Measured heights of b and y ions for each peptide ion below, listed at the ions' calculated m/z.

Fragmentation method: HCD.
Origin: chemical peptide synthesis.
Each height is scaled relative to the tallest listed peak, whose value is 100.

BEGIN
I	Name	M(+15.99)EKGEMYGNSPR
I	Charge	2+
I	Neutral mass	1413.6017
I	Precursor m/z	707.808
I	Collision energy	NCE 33
     Ion m/z       Int. %   Annotation
======================================
     175.119          7.0           y1
     272.172          7.0           y2
     277.085         19.0           b2
     359.204          5.0           y3
     405.180          7.0           b3
     462.202          3.0           b4
     473.247          3.0           y4
     530.268         32.0           y5
     569.769         51.0        y10^2
     591.244          6.0           b5
     634.290          6.0        y11^2
     693.331         28.0           y6
     722.285          2.0           b6
     824.372         28.0           y7
     953.415         15.0           y8
    1010.436        100.0           y9
    1056.412          2.0           b9
    1138.531         23.0          y10
    1267.574          5.0          y11
END

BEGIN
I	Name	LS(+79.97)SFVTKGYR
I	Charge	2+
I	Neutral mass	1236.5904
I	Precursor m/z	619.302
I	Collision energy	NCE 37
     Ion m/z       Int. %   Annotation
======================================
     175.119         12.0           y1
     312.677          6.0         y5^2
     338.182          3.0           y2
     362.211         11.0         y6^2
     395.204         32.0           y3
     435.745          7.0         y7^2
     479.261          3.0         y8^2
     523.299         35.0           y4
     532.247          4.0         b9^2
     624.346        100.0           y5
     723.415         53.0           y6
     870.483         18.0           y7
     957.515          6.0           y8
END

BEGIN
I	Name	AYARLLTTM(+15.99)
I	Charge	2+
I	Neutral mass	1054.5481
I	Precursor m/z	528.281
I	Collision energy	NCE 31
     Ion m/z       Int. %   Annotation
======================================
     166.053        100.0           y1
     235.108         13.0           b2
     267.101         47.0           y2
     368.149         14.0           y3
     462.246         15.0           b4
     575.330         12.0           b5
     688.414         56.0           b6
     750.418          5.0           y6
     789.462         31.0           b7
     821.455         31.0           y7
     890.509         26.0           b8
     984.518          2.0           y8
END

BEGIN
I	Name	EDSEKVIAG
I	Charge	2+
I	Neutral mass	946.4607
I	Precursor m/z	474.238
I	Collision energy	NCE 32
     Ion m/z       Int. %   Annotation
======================================
     147.076        100.0           y2
     245.077         15.1           b2
     260.160          4.5           y3
     461.151         12.1           b4
     487.324         12.1           y5
     589.246         10.6           b5
     616.366          4.5           y6
     688.315         50.0           b6
     703.398         13.6           y7
     801.399         21.2           b7
     818.425          7.6           y8
END

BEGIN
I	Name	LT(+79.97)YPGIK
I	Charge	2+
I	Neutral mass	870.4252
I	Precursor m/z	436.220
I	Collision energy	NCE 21
     Ion m/z       Int. %   Annotation
======================================
     147.113         15.0           y1
     260.197          2.0           y2
     295.105         30.0           b2
     317.218          6.0           y3
     414.271         58.0           y4
     577.334        100.0           y5
     758.348         33.0           y6
END

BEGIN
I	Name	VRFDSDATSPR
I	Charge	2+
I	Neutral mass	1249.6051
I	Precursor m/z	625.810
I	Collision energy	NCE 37
     Ion m/z       Int. %   Annotation
======================================
     175.119         30.0           y1
     256.177         18.0           b2
     272.172         23.0           y2
     359.204          9.0           y3
     360.669          3.0         b6^2
     403.245          3.0           b3
     460.251         10.0           y4
     518.272         51.0           b4
     531.289        100.0           y5
     576.276         12.0        y10^2
     605.304          5.0           b5
     646.315         10.0           y6
     720.331        100.0           b6
     733.348         65.0           y7
     791.368         24.0           b7
     848.374         48.0           y8
     892.416         16.0           b8
     979.448         24.0           b9
     995.443         83.0           y9
    1076.501          3.0          b10
END

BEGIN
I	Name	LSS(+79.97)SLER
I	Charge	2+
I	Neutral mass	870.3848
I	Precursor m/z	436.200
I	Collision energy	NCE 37
     Ion m/z       Int. %   Annotation
======================================
     175.119        100.0           y1
     201.123          5.0           b2
     304.162         29.0           y2
     417.246         31.0           y3
     504.278         51.0           y4
     758.308          2.0           y6
END

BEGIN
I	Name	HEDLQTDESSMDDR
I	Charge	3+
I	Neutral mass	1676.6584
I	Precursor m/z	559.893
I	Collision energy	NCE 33
     Ion m/z       Int. %   Annotation
======================================
     175.119         41.0           y1
     248.114          2.0         b4^2
     267.109         22.0           b2
     268.610          2.0         y4^2
     290.146         60.0           y2
     312.143         11.0         b5^2
     362.667          4.0         b6^2
     382.136         39.0           b3
     405.173         30.0           y3
     495.220         61.0           b4
     536.213         31.0           y4
     623.278        100.0           b5
     710.277         77.0           y6
     724.326         10.0           b6
     839.320         54.0           y7
     954.347         16.0           y8
     968.396          8.0           b8
    1055.395         14.0           y9
END